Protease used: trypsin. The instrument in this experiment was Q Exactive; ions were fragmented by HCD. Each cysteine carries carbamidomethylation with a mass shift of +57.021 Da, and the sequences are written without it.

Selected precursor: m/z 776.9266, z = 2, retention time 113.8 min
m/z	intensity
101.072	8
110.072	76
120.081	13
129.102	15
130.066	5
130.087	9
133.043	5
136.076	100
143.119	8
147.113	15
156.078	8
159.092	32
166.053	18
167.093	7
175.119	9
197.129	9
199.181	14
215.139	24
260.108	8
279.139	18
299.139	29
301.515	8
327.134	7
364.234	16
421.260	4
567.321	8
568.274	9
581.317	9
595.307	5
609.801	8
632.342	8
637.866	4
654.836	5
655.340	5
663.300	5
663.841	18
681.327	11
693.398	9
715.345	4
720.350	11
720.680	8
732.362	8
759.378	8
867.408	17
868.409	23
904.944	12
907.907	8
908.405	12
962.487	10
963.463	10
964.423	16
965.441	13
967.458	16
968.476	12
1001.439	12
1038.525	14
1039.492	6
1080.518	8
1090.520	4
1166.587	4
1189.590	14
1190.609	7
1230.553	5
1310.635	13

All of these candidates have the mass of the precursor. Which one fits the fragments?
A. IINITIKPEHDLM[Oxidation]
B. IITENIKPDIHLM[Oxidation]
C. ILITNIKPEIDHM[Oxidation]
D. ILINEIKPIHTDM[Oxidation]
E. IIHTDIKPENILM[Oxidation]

E, IIHTDIKPENILM[Oxidation]. b and y ion matches: 4 for A, 4 for B, 2 for C, 2 for D and 10 for E.

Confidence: very high
Fragment matches: 166.053: y1, 279.139: y2, 732.362: y6, 1189.590: y10, 595.307: y10^2+, 663.841: y11^2+, 364.234: b3, 693.398: b6, 581.317: b10^2+, 637.866: b11^2+, 215.139: y2-CH4SO, 715.345: y6-NH3, 654.836: y11-H2O^2+, 199.181: a2, 110.072: imm. H, 655.340: y11-H2O^2+ iso1